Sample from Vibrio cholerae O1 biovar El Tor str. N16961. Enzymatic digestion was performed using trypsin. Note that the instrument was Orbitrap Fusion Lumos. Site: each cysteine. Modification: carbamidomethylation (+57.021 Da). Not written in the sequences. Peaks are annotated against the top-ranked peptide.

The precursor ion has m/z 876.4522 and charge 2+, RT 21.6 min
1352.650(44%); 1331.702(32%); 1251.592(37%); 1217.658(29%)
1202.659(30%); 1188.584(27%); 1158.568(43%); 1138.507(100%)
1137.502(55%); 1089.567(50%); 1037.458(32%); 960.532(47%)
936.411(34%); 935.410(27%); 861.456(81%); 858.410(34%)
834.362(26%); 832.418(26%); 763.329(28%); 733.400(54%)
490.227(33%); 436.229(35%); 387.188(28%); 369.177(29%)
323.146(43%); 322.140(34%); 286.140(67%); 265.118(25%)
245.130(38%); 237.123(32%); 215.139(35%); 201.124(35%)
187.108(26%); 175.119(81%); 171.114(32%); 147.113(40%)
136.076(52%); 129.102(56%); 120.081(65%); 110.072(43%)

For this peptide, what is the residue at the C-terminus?
Arginine (R).

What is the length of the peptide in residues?
16 residues in total.

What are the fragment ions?
175.119,y1
733.400,y6
861.456,y8
960.532,y9
1089.567,y10
1202.659,y11
1331.702,y12
265.118,b2
322.140,b3
237.123,a2
136.076,Imm-Y

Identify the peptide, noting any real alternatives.
* TYGVELEVGAPQVAYR - 0.99
Likely interfering peptide: GLDITITTTAGTDEEGR, charge 2, m/z 875.43; its peaks: b2 171.114, b3 286.140, y4 490.227, y8 834.362, y9 935.410, y11 1137.502